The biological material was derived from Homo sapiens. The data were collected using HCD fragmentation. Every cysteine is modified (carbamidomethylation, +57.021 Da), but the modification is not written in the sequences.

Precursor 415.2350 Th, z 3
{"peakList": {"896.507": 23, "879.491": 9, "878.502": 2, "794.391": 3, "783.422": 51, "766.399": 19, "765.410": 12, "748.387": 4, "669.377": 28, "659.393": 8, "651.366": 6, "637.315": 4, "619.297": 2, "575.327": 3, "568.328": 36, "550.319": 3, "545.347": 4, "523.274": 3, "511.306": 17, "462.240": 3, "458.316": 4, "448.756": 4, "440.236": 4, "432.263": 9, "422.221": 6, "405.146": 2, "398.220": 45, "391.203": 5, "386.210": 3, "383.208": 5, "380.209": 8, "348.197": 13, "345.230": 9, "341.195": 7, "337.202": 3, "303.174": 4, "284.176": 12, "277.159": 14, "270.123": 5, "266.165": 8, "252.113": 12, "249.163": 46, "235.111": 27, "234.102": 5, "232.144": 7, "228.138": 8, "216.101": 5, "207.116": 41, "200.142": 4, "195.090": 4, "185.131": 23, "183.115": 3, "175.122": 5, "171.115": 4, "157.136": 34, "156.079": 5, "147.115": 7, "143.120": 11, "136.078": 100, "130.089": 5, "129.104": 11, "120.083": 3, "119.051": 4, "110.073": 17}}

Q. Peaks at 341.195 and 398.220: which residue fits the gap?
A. It works out to 57.025, which fits glycine (G) (residue mass 57.021).

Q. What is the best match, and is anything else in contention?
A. IAYLNTGIGGHK
ID confidence: confident
Close rivals: nothing close

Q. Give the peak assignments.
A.
immonium Y 136.078
y8 783.422
internal-YL-28 249.163
y4 398.220
internal-AY-28 207.116
y6 568.328
a2 157.136
y7 669.377
internal-AY 235.111
y9 896.507
b2 185.131
y8-17 766.399
y5 511.306
immonium H 110.073
internal-YL 277.159
b3 348.197
internal-GGH 252.113
y2 284.176
y8-18 765.410
internal-GI-28 143.120
y1-18 129.104
y2-18 266.165
internal-LN 228.138
y4-18 380.209
y3 341.195
y1 147.115
y7-18 651.366
internal-NT 216.101
y8-18^2 383.208
y1-17 130.089
internal-YLN 391.203
internal-LN-28 200.142
internal-GH 195.090
y9^2 448.756
internal-GI 171.115
b5 575.327
internal-AYLN 462.240
internal-LNTG 386.210
y9-18 878.502

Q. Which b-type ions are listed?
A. b2, b3 and b5.

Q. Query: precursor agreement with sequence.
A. The computed m/z is 415.2313; the error is therefore +8.9 ppm.

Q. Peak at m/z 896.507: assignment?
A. The ion y9 accounts for m/z 896.507: the last 9 residues (LNTGIGGHK), charge 1+.

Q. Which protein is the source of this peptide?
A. Transcriptional repressor p66-beta (GATAD2B, Q8WXI9), residues 553 to 564.